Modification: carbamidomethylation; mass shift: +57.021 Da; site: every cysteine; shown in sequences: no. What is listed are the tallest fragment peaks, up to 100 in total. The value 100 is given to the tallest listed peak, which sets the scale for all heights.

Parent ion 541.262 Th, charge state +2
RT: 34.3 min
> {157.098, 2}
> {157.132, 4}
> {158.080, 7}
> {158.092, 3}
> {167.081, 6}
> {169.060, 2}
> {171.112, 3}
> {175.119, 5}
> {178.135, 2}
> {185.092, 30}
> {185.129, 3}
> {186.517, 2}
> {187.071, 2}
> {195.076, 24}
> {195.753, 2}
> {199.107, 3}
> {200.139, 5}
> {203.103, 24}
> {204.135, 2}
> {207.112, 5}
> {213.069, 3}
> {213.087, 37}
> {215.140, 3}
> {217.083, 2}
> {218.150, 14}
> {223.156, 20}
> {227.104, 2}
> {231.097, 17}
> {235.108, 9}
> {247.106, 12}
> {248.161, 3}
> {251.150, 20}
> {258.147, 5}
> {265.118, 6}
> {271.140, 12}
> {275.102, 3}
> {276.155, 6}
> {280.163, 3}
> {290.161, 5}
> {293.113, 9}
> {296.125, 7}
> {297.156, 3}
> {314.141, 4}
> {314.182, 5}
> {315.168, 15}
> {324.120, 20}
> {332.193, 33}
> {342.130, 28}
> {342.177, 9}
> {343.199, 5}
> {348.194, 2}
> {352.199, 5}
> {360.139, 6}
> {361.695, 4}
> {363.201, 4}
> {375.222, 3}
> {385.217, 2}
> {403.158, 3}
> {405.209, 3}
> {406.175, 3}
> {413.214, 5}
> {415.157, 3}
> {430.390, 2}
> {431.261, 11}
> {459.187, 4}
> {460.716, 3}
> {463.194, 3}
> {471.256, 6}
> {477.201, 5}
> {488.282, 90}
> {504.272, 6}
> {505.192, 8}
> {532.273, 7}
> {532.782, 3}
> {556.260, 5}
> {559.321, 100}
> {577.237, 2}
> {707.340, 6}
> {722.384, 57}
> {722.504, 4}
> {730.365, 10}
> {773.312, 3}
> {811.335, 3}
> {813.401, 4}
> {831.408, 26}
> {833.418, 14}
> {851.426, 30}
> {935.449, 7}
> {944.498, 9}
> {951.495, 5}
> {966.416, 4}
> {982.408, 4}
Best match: ETEYAGVNAK (almost certain, 99%)
Explained intensity: 60%
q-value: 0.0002
Neutral mass: 1080.509 Da
Specificity: one end was not made by the enzyme
Residues the ladder does not order: E1-T2, A9-K10
Marked peaks:
559.321,y6
488.282,y5
722.384,y7
213.087,b2-H2O
332.193,y3
851.426,y8
342.130,b3-H2O
203.103,a2
231.097,b2
315.168,y3-NH3
833.418,y8-H2O
218.150,y2
271.140,int. GVN
431.261,y4
342.177,int. AGVN
293.113,int. EY
235.108,int. YA
505.192,b4-H2O
935.449,y9-NH3
265.118,int. EY-CO
360.139,b3
471.256,y5-NH3
314.182,y3-H2O
207.112,int. YA-CO
200.139,y2-H2O
361.695,y7^2
275.102,int. EY-H2O
280.163,y6^2
157.098,int. GV

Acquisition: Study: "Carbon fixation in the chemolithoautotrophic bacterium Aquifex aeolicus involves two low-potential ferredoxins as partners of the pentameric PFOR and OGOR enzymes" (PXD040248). The sample was taken from Aquifex aeolicus. Conditions of this sample: strain: VF5; material: cells; medium: SME mineral medium with thiosulfate under H2/CO2; time: late exponential phase; extract: total protein extract (5% SDS), S-Trap digestion. Digestion enzyme: trypsin. Instrument: Q Exactive (fragmentation by HCD).